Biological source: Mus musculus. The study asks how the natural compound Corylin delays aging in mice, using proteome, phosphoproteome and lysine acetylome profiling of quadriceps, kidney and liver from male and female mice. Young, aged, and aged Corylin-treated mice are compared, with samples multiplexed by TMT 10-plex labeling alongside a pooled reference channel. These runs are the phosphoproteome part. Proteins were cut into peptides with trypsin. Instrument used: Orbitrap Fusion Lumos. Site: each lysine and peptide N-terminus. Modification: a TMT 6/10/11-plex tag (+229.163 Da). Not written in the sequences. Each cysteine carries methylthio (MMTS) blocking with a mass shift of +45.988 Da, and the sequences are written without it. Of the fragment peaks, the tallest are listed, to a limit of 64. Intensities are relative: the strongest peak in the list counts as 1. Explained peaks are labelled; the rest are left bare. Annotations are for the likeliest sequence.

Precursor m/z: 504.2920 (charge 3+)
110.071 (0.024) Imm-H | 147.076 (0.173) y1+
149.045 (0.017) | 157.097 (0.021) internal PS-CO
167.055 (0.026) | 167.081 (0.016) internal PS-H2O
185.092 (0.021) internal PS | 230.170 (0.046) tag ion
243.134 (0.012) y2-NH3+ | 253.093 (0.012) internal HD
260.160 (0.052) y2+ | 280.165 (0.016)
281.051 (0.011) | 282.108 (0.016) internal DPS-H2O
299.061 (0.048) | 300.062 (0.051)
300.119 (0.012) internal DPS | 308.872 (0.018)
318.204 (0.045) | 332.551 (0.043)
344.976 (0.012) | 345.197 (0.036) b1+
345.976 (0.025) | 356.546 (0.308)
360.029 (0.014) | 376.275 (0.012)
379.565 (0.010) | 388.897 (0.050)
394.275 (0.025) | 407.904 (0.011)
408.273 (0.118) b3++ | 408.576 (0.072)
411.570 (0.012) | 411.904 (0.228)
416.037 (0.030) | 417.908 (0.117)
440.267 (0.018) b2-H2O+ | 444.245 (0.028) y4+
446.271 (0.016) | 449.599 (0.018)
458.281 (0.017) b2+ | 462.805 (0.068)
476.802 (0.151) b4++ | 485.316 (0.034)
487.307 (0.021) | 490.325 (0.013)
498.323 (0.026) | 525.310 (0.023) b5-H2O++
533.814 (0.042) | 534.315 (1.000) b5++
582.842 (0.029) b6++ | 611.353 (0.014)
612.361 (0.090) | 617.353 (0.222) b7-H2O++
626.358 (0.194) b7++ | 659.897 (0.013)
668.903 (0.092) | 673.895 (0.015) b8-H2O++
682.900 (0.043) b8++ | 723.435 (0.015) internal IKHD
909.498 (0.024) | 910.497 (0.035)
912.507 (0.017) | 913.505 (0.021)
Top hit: DIKHDPSLQ (0.99)
Elemental formula: C61[13C]8H113N15[15N]2O20
Bond coverage: 8 of 8
Species: Mus musculus
Precursor neutral mass: 1509.854 Da